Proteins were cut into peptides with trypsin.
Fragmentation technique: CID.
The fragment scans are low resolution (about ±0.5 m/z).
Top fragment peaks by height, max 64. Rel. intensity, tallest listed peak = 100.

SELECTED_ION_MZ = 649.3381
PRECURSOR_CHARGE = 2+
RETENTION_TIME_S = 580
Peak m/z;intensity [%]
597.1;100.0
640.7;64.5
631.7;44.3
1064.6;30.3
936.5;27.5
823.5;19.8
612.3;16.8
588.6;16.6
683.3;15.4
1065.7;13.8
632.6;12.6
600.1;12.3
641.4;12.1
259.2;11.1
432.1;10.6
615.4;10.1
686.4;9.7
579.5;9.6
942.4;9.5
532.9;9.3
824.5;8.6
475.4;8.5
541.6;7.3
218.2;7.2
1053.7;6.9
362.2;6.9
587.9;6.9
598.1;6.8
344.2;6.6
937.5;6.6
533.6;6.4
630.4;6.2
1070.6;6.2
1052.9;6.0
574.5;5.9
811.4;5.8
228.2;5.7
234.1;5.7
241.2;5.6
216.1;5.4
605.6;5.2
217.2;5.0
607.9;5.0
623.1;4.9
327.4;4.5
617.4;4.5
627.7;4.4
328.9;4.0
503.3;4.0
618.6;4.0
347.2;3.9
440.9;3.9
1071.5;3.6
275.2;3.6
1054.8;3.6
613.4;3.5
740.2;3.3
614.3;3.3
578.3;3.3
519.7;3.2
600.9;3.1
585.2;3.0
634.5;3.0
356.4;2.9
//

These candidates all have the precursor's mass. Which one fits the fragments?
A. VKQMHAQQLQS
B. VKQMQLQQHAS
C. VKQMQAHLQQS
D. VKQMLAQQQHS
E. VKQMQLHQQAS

Selected: C, VKQMQAHLQQS. Matched b and y ions: 13 for A, 9 for B, 18 for C, 8 for D and 9 for E.

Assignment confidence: confident, 99%
Annotated peaks:
- y2-H2O, 216.1
- b2, 228.2
- y2, 234.1
- b3, 356.4
- y3, 362.2
- y4, 475.4
- b9 2+, 532.9
- b10 2+, 597.1
- y10 2+, 600.1
- y5, 612.3
- y5 isotope, 613.4
- b5, 615.4
- precursor-H2O 2+, 640.7
- y6, 683.3
- b6, 686.4
- y7, 811.4
- b7, 823.5
- b7 isotope, 824.5
- b8, 936.5
- b8 isotope, 937.5
- y8, 942.4
- b9, 1064.6
- b9 isotope, 1065.7
- y9, 1070.6
- y9 isotope, 1071.5